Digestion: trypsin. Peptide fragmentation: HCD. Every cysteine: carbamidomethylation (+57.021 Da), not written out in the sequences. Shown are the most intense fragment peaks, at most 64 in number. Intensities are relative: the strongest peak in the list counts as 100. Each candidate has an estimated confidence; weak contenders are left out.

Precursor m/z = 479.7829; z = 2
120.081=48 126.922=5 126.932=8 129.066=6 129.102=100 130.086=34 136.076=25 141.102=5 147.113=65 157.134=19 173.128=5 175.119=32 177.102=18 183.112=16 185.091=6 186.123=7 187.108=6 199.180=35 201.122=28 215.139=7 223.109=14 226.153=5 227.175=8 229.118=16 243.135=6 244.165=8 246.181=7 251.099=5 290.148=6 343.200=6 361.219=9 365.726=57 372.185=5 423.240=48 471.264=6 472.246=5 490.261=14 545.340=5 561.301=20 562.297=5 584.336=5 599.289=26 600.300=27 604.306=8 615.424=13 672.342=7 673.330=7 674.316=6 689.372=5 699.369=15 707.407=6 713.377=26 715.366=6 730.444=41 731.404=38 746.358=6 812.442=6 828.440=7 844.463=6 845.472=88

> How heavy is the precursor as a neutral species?
957.551 Da, found by subtracting 1.00728 from the m/z and multiplying the difference by 2.

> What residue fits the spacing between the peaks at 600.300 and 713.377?
They sit 113.077 apart, and that matches leucine or isoleucine (L/I) (residue mass 113.084).

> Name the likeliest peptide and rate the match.
IDDKQIVK
Chance of being right: 99%

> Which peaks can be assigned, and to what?
mz,ion
147.11,y1
246.18,y2
244.17,y4++
615.42,y5
730.44,y6
365.73,y6++
845.47,y7
423.24,y7++
229.12,b2
472.25,b4
600.30,b5
713.38,b6
812.44,b7
129.10,y1-H2O
130.09,y1-NH3
828.44,y7-NH3
201.12,a2
471.26,prec-NH3++
372.19,internal DKQ

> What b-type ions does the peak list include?
b2, b4, b5, b6 and b7.

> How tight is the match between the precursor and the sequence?
Compared with the calculated m/z (479.7820), the error amounts to +1.8 ppm.

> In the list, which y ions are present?
y1, y2, y4, y5, y6 and y7.